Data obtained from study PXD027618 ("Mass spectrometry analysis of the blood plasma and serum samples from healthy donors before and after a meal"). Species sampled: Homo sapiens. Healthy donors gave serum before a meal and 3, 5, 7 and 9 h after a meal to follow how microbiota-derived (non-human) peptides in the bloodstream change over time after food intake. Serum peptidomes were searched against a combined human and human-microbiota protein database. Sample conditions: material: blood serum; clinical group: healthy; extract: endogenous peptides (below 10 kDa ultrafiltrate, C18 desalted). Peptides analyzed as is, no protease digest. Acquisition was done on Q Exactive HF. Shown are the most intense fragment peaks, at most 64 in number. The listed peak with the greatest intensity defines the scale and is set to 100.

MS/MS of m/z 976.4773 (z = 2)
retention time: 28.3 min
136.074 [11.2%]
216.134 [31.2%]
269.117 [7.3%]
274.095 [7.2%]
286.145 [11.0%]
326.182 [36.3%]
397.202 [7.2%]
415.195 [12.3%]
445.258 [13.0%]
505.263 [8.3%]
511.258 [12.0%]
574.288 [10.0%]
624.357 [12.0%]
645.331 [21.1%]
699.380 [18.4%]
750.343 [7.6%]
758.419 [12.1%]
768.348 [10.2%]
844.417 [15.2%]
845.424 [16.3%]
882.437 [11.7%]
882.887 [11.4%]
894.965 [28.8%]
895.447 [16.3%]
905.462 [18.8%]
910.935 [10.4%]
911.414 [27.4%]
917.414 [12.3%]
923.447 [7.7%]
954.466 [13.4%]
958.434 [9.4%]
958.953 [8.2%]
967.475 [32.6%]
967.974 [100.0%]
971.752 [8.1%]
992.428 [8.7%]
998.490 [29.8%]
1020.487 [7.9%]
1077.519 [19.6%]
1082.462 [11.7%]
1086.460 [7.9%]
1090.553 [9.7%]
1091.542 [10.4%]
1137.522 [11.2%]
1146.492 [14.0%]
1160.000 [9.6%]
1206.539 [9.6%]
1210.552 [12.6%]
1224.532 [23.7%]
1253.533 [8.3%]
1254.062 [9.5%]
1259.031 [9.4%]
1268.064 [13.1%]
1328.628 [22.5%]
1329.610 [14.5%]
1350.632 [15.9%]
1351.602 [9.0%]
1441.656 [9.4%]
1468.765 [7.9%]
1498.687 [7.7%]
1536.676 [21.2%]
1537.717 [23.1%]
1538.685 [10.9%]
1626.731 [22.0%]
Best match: SLDRNLPSDSQDLGQHGL 0.90
PTMs: none | Elemental formula: C80H130N26O31 | Calculated mass: 1950.9395 Da | Precursor mass error: +0.3 ppm | Bonds covered: 8 of 17 | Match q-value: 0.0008 | Protein match: Serglycin (SRGN, P10124) | Residues: 135-152 | Neutral mass: 1950.940 Da | Residues whose order the peaks leave open: S1-L6, P7-D9, S10-D12
Assigned peaks:
precursor-NH3²⁺ 967.974
y(3) 326.182
precursor-H2O²⁺ 967.475
b(9) 998.490
b(12) 1328.628
b(15) 1626.731
b(6) 699.380
b(12) isotope 1329.610
y(9) 954.466
y(6) 624.357
y(5) 511.258
b(16)²⁺ 882.437
internal DLG 286.145
b(17)²⁺ 910.935
b(13) 1441.656
y(12) 1253.533
b(14) 1498.687